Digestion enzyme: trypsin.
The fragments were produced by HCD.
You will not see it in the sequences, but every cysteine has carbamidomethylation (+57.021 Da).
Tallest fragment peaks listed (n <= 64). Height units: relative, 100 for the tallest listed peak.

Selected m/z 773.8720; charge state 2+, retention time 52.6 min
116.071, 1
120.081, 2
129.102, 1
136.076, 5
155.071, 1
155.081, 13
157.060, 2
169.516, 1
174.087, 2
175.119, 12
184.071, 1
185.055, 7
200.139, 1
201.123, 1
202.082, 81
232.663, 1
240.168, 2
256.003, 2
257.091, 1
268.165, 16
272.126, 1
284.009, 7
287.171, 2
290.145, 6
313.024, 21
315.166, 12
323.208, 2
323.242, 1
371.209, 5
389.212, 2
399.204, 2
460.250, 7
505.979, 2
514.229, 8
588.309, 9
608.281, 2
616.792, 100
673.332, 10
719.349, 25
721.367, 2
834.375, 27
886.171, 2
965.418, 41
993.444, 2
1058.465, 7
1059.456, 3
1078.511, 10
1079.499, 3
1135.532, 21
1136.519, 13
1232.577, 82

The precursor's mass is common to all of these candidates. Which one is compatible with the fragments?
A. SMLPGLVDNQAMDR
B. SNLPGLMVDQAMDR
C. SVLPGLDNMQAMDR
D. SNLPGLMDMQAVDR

D
Matched b and y ions: 3 for A, 11 for B, 2 for C and 14 for D.

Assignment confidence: 99%
Marked peaks:
155.081,int. PG
174.087,a_2
175.119,y_1
184.071,b_2-H2O
185.055,b_2-NH3
202.082,b_2
268.165,int. LPG
287.171,a_3
290.145,y_2
315.166,b_3
389.212,y_3
399.204,int. PGLM
460.250,y_4
514.229,int. PGLMD
588.309,y_5
608.281,y_11-NH3++
616.792,y_11++
673.332,y_12++
719.349,y_6
834.375,y_7
965.418,y_8
1135.532,y_10
1232.577,y_11